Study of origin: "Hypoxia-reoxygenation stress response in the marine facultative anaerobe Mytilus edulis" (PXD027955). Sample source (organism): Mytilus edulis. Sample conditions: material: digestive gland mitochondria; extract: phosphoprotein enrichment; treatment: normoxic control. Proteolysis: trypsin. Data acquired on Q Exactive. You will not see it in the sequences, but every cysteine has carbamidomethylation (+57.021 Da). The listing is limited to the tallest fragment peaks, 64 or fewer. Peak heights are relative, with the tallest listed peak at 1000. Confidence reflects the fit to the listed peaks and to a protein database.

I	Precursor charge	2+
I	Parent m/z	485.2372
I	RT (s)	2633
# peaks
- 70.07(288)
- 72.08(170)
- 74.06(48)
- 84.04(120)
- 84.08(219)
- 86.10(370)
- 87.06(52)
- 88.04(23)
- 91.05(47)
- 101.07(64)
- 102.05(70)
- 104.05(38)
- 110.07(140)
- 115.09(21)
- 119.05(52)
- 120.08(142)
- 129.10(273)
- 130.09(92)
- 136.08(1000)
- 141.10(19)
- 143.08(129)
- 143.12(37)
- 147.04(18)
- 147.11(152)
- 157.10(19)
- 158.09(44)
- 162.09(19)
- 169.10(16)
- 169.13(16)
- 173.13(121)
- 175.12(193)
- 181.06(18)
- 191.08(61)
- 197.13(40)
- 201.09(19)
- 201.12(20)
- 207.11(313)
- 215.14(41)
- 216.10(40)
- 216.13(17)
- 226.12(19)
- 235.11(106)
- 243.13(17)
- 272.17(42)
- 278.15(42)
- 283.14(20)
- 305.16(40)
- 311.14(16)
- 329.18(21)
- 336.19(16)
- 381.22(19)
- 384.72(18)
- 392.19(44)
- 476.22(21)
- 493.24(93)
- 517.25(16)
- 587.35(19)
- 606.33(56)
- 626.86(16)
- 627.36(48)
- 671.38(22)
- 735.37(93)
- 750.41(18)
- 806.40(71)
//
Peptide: YAEITNMK
Confidence in the match: high, 99%
Mods: none
Chemical formula: C42H68N10O14S
Matched intensity: 63%
Source protein: Anoctamin (MEDL_32755, A0A8S3SME7)
Residues: 198-205
Stretches of unproven order: none
Interpreted peaks: 74.06 [imm(T)], 84.04 [imm(E-18)], 84.08 [imm(K-17)], 86.10 [imm(L/I)], 87.06 [imm(N)], 102.05 [imm(E)], 104.05 [imm(M)], 129.10 [y1-18], 130.09 [y1-17], 136.08 [imm(Y)], 147.11 [y1], 197.13 [internal-IT-18], 201.09 [internal-AE], 207.11 [a2], 215.14 [internal-IT], 216.10 [internal-TN], 235.11 [b2], 243.13 [internal-EI], 278.15 [y2], 329.18 [internal-ITN], 392.19 [y3], 476.22 [y4-17], 493.24 [y4], 606.33 [y5], 735.37 [y6], 806.40 [y7]